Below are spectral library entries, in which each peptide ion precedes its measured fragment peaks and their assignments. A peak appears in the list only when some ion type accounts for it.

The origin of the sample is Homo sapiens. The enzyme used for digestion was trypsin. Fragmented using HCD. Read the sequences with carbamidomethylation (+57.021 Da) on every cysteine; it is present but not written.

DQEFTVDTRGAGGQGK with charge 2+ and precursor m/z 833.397
244.093|100 (b2)
373.135|86 (b3)
1146.584|67 (y12)
1293.653|46 (y13)
946.470|46 (y10)
824.885|41 (precursor-NH3 2+)
831.443|40 (y9)
1045.536|35 (y11)
824.391|32 (precursor-H2O 2+)
204.134|31 (y2)
1422.696|27 (y14)
711.851|27 (y14 2+)
647.331|22 (y13 2+)
775.881|17 (y15 2+)
520.204|15 (b4)
227.066|13 (b2-NH3)
356.108|13 (b3-NH3)
573.795|12 (y12 2+)
767.369|12 (y15-NH3 2+)
446.237|12 (y5)
603.239|10 (b5-H2O)
216.097|10 (a2)
1462.652|9 (b14)
1220.555|8 (b11)
147.113|7 (y1)
129.102|7 (y1-H2O)
703.349|7 (y14-H2O 2+ isotope)
1129.560|7 (y12-NH3)
730.394|6 (y8)
332.192|6 (y3)
702.847|6 (y14-H2O 2+)
492.208|5 (a4)
345.142|5 (a3)
389.212|5 (y4)
1405.677|5 (y14-NH3)
1519.677|5 (b15)
766.873|5 (y15-H2O 2+)
258.109|4 (internal-QE)
186.124|4 (y2-H2O)
1128.570|4 (y12-H2O)
702.305|4 (b6-H2O)
120.082|4 (immonium F)
249.123|4 (internal-FT)
226.083|4 (b2-H2O)
1092.495|4 (b9)
315.167|3 (y3-NH3)
355.122|3 (b3-H2O)
Posterior probability: 99%

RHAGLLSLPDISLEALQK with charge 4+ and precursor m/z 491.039
359.214|100 (b7-H2O 2+)
848.515|86 (b8)
213.089|85 (internal-PD)
788.457|82 (y7)
588.340|82 (y5)
530.803|55 (b10 2+)
717.421|49 (b7-H2O)
415.756|47 (b8-H2O 2+)
701.425|46 (y6)
735.431|44 (b7)
459.296|38 (y4)
535.314|38 (b5)
368.219|37 (b7 2+)
173.130|35 (internal-LS-CO)
1060.596|23 (b10)
648.397|22 (b6)
820.520|22 (a8)
621.856|22 (b12-H2O 2+)
201.125|20 (internal-LS)
258.147|20 (y2-NH3)
326.173|19 (internal-LPD)
388.258|18 (y3)
275.173|18 (y2)
413.206|16 (internal-SLPD)
324.703|16 (b6 2+)
424.761|15 (b8 2+)
422.229|12 (b4)
257.163|12 (y2-H2O)
570.330|11 (y5-H2O)
298.179|9 (internal-SLP)
314.173|9 (internal-LEA)
401.207|9 (internal-SLEA)
268.162|8 (b5 2+)
630.859|8 (b12 2+)
147.114|8 (y1)
242.151|8 (internal-LQ)
901.542|7 (y8)
1016.567|7 (y9)
557.315|7 (y10 2+)
243.135|7 (internal-LE)
185.093|6 (internal-PD-CO)
280.166|6 (internal-SLP-H2O)
129.103|6 (y1-H2O)
330.169|6 (internal-SLE)
351.215|6 (y6 2+)
313.189|5 (internal-ALQ)
587.346|5 (b11 2+)
294.169|5 (b2)
130.087|5 (y1-NH3)
548.308|5 (y10-H2O 2+)
507.318|5 (a5)
211.619|4 (b4 2+)
830.500|4 (b8-H2O)
Posterior probability: 99%

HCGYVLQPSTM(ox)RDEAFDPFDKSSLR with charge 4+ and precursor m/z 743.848
110.071|100 (immonium H)
475.256|64 (y8 2+)
120.080|59 (immonium F)
705.385|54 (y6)
949.503|51 (y8)
590.358|50 (y5)
136.075|45 (immonium Y)
175.118|44 (y1)
185.163|41 (internal-VL-CO)
617.243|41 (b5)
298.094|36 (b2)
462.265|35 (y4)
852.452|30 (y7)
518.178|27 (b4)
381.119|26 (internal-CGY)
730.332|21 (b6)
101.071|18 (immonium Q)
858.387|17 (b7)
102.055|16 (immonium E)
201.122|15 (internal-SL)
288.200|15 (y2)
242.148|14 (internal-LQ)
360.153|12 (internal-FDP)
426.729|12 (y7 2+)
320.159|12 (internal-GYV)
702.332|11 (a6)
226.118|10 (internal-QP)
173.127|10 (internal-SL-CO)
213.158|10 (internal-VL)
589.252|9 (a5)
221.090|9 (internal-GY)
193.096|9 (internal-GY-CO)
218.058|9 (internal-CG)
183.112|8 (internal-SL-H2O)
Posterior probability: 99%

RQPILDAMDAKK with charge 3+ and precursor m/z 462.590
495.305|100 (b4)
285.168|88 (b2)
778.380|53 (y7)
723.415|42 (b6)
129.103|39 (y1-H2O)
663.352|31 (y6)
592.313|28 (y5)
891.461|26 (y8)
467.308|22 (a4)
346.247|18 (y3)
147.114|17 (y1)
608.392|16 (b5)
275.209|15 (y2)
229.119|14 (internal-LD)
794.459|11 (b7)
332.180|10 (y6 2+)
200.140|6 (internal-AK)
580.397|5 (a5)
389.695|5 (y7 2+)
318.113|5 (internal-DAM)
130.087|5 (y1-NH3)
760.363|4 (y7-H2O)
456.591|4 (precursor-H2O 3+)
248.158|3 (b4 2+)
304.697|3 (b5 2+)
362.208|3 (b6 2+)
296.662|3 (y5 2+)
129.111|2 (a1)
Posterior probability: 99%